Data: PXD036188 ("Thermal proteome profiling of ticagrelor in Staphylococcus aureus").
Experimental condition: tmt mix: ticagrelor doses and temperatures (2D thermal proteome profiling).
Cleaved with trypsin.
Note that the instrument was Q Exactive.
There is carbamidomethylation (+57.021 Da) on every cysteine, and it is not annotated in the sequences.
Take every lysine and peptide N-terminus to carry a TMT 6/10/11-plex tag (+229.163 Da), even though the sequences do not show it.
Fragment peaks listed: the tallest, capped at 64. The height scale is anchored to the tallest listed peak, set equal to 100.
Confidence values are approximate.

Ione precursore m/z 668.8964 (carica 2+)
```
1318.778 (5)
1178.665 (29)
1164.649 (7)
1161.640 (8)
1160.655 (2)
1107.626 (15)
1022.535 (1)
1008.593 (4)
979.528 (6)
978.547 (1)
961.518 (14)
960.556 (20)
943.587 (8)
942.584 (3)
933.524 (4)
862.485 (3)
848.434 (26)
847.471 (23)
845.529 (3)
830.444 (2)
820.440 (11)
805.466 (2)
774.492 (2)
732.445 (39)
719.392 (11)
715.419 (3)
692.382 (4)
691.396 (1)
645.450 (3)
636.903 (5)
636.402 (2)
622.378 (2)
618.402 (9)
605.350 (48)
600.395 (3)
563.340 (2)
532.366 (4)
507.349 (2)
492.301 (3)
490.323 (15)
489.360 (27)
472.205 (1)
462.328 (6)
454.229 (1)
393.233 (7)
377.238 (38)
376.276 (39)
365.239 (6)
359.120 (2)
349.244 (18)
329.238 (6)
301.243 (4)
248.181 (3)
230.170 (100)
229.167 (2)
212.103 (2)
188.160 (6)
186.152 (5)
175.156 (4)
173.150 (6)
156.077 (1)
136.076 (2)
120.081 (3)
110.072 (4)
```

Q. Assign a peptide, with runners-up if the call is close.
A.
1) FIDNELK	high, 99%

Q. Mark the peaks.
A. 120.081 immonium F, 230.170 tag ion, 349.244 a1+, 359.120 internal DNE, 376.276 y1+, 377.238 b1+, 462.328 a2+, 472.205 internal IDNE, 489.360 y2+, 490.323 b2+, 600.395 y3-H2O+, 605.350 b3+, 618.402 y3+, 691.396 a4+, 715.419 y4-NH3+, 719.392 b4+, 732.445 y4+, 820.440 a5+, 830.444 y5-NH3+, 847.471 y5+, 848.434 b5+, 933.524 a6+, 960.556 y6+, 961.518 b6+

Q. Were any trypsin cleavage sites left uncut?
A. Missed sites: 0.